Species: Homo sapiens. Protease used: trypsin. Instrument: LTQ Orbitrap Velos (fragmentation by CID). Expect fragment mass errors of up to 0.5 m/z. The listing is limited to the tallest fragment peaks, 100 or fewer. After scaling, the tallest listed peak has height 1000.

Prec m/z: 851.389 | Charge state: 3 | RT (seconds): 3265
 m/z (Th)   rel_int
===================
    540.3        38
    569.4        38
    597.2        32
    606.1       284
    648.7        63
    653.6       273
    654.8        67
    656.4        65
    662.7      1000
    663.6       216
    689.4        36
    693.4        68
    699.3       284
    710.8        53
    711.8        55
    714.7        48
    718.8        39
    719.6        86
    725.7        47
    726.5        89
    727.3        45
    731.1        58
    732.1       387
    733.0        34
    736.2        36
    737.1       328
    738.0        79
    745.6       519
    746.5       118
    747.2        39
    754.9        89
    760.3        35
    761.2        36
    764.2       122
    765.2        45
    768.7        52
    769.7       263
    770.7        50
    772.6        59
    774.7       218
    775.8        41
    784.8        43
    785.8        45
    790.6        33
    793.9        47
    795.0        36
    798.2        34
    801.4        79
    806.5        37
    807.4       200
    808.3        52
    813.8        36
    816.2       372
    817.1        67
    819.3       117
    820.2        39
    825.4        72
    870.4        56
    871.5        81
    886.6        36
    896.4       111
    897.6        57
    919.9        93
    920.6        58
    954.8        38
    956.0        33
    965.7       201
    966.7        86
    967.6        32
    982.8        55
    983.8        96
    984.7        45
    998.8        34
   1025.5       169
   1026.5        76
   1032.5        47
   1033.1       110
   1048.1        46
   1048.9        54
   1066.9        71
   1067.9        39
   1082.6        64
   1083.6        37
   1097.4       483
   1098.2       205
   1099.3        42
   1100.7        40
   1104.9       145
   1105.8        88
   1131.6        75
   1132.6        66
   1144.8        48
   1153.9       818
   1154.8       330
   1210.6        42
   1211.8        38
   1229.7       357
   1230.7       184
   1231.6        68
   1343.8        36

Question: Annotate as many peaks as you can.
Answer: {"965.7": "y9", "1229.7": "y11 +PS(ph)", "540.3": "b5", "726.5": "b7 +GE", "825.4": "b8 +V", "896.4": "b9 +A", "1025.5": "b10 +E", "1082.6": "b11 +G", "606.1": "b12^2+ +K", "662.7": "b13^2+ +L", "1097.4": "b21^2+", "732.1": "b21^3+", "1153.9": "b22^2+ +L", "769.7": "b22^3+", "653.6": "b13-H2O^2+", "745.6": "b15-H3PO4^2+", "983.8": "b20-H3PO4^2+", "1048.1": "b21-H3PO4^2+", "699.3": "b21-H3PO4^3+", "1104.9": "b22-H3PO4^2+", "737.1": "b22-H3PO4^3+", "774.7": "b23-H3PO4^3+", "807.4": "b8-H2O or b23^3+", "919.9": "b18^2+ or b19-H3PO4^2+", "727.3": "b7 M+1", "966.7": "y9 M+1", "1026.5": "b10 M+1", "1083.6": "b11 M+1", "1230.7": "y11 M+1"}

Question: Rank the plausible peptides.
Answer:
* ADSHEGEVAEGKLPS(ph)PPGPQELLD (confidence 99%)

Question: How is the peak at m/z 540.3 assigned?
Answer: What appears at m/z 540.3 is b5, namely the first 5 residues (ADSHE), charge 1+.

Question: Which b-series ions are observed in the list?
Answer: b5, b7, b8, b9, b10, b11, b12, b13, b21 and b22.